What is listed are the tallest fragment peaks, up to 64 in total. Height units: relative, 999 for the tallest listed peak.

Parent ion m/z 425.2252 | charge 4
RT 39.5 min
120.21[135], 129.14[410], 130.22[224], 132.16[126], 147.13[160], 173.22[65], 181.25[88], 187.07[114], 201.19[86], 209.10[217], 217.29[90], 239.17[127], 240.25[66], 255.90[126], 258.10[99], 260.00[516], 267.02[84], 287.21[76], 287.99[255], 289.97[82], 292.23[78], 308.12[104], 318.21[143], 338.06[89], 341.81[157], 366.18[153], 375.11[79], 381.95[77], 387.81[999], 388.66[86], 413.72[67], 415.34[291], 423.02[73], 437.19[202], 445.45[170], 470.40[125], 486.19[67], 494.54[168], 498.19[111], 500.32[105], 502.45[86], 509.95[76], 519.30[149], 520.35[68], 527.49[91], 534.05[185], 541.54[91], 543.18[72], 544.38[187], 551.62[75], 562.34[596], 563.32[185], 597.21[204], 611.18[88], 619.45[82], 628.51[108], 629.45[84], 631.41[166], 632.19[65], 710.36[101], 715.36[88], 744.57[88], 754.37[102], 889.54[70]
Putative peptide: VAHEC(cam)IVDVRPFQK
Certainty: 0.99
Formula: C75H120N22O21S; Monoisotopic mass: 1696.8719 Da; Precursor mass error: -0.1 ppm; Backbone bonds with an ion: 9 of 13; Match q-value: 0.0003; Protein's organism: Methylorubrum extorquens; Precursor neutral mass: 1696.872 Da; Residues the ladder does not order: V1-A2, V9-R10, P11-Q13
Fragment annotation:
120.21 → Imm-F
129.14 → y1-H2O
147.13 → y1
258.10 → y2-NH3
260.00 → y4^2
308.12 → b3
387.81 → y6^2
437.19 → b4
445.45 → y7^2
509.95 → y12^3
519.30 → y4
520.35 → y4 iso1
551.62 → y9^2
597.21 → b5
631.41 → y10^2
710.36 → b6
889.54 → y7

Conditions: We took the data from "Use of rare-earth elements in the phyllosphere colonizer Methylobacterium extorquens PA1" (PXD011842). Species: Methylorubrum extorquens PA1. Experimental condition: strain: PA1; material: bacterial cells. The peptides come from proteins digested with trypsin. Instrument = Orbitrap Fusion; fragmentation = HCD. Fragment tolerance: 0.5 m/z.